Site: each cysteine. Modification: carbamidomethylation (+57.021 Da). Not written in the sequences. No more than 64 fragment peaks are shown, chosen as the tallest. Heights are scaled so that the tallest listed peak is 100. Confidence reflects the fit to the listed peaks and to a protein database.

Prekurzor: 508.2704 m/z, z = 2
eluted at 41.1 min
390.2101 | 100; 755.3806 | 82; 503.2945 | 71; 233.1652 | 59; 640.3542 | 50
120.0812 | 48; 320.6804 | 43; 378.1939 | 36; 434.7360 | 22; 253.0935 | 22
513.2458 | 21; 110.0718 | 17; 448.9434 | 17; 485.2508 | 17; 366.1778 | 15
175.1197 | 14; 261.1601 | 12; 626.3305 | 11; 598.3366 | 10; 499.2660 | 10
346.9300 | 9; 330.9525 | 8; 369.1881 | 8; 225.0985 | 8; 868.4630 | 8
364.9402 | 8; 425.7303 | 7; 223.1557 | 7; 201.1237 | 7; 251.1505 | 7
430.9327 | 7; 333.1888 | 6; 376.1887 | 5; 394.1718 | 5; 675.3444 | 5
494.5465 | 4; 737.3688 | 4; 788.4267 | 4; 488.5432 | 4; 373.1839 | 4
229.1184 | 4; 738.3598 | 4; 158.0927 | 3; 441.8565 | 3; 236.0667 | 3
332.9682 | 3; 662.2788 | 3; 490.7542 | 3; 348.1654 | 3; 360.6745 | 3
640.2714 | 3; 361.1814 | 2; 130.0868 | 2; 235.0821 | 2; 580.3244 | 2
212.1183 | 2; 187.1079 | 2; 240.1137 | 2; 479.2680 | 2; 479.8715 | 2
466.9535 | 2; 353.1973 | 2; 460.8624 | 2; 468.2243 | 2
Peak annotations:
- 175.1197: y1
- 333.1888: y3
- 390.2101: y4
- 503.2945: y5
- 640.3542: y6
- 320.6804: y6²⁺
- 755.3806: y7
- 378.1939: y7²⁺
- 868.4630: y8
- 434.7360: y8²⁺
- 261.1601: b2
- 376.1887: b3
- 513.2458: b4
- 626.3305: b5
- 158.0927: y1-NH3
- 373.1839: y4-NH3
- 737.3688: y7-H2O
- 738.3598: y7-NH3
- 369.1881: y7-H2O²⁺
- 425.7303: y8-H2O²⁺
- 233.1652: a2
- 485.2508: a4
- 598.3366: a5
- 499.2660: parent-H2O²⁺
- 201.1237: internal-LD-CO
- 223.1557: internal-HI-CO
- 225.0985: internal-DH-CO
- 229.1184: internal-LD
- 251.1505: internal-HI
- 253.0935: internal-DH
- 366.1778: internal-LDH
- 110.0718: immonium H
- 120.0812: immonium F
Top candidate: FLDHIGGTR
Confidence: firm, 99%
Formula: C45H70N14O13; Calculated monoisotopic mass: 1014.5247 Da; Error: +1.5 ppm; Explained intensity: 86%; Cleavages seen: 7 of 8

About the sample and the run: This one is from Homo sapiens. Fragmentation mode: HCD.